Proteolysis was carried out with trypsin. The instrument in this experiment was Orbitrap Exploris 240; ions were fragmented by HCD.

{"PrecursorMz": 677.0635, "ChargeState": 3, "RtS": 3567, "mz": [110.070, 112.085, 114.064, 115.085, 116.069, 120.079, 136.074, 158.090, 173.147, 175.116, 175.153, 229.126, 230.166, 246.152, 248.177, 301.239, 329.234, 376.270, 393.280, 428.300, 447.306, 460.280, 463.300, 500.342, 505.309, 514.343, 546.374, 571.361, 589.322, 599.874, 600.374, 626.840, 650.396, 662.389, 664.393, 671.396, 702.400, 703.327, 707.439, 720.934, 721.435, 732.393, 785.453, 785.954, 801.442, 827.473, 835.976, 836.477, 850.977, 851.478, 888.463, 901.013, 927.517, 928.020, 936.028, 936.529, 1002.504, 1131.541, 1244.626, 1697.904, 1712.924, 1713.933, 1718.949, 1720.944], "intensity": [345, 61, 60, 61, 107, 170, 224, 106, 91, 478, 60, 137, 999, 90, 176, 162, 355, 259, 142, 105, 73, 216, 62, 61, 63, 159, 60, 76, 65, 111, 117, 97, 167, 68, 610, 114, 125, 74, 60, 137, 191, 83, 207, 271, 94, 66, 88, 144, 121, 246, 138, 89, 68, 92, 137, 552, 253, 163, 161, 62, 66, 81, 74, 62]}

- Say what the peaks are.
  112.085: imm(R-NH3) | 158.090: y1-NH3+ | 175.116: y1+ | 229.126: y2-NH3+ | 230.166: intact tag | 246.152: y2+ | 301.239: a1+ | 329.234: b1+ | 393.280: b3++ | 428.300: b2+ | 460.280: y4+ | 514.343: b5++ | 571.361: b6++ | 589.322: y5+ | 599.874: b7++ | 600.374: b7++ M+1 | 664.393: b8++ | 702.400: y6+ | 720.934: b9++ | 721.435: b9++ M+1 | 785.453: b10++ | 785.954: b10++ M+1 | 801.442: y12++ | 835.976: b11++ | 836.477: b11++ M+1 | 850.977: y13++ | 851.478: y13++ M+1 | 888.463: y8+ | 1002.504: y9+ | 1131.541: y10+ | 1244.626: y11+

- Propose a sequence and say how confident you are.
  {"(tmt)-VVK(tmt)LENGEIETIAR": 0.99}